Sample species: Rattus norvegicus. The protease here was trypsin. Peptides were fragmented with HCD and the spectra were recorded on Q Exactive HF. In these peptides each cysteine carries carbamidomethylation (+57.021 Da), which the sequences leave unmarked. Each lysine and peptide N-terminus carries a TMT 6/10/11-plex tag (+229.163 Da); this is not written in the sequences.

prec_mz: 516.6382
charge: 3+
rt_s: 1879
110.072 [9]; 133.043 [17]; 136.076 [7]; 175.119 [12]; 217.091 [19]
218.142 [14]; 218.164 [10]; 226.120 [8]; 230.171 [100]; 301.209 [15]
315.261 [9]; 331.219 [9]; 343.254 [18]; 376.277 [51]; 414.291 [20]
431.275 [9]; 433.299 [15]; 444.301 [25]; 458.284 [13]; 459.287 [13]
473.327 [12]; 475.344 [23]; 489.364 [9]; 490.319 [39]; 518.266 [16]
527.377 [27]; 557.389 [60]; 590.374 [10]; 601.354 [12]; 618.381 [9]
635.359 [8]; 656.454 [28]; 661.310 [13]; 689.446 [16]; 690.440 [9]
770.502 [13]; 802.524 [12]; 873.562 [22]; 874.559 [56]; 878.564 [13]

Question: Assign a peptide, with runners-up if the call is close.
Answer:
  TLLVNCQNK: 99%

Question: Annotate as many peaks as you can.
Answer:
- cleaved tag, 230.171
- b(3), 557.389
- y(1), 376.277
- y(2), 490.319
- b(4), 656.454
- b(2), 444.301
- imm C(cam), 133.043
- b(5), 770.502
- y(3)-17, 601.354
- y(3), 618.381
- b(1), 331.219

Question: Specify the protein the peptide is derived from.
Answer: TBC1 domain family, member 15 (Tbc1d15, F7EZ89), residues 192 to 200.

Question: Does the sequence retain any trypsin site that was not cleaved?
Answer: No.

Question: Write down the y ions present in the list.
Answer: y1, y2 and y3.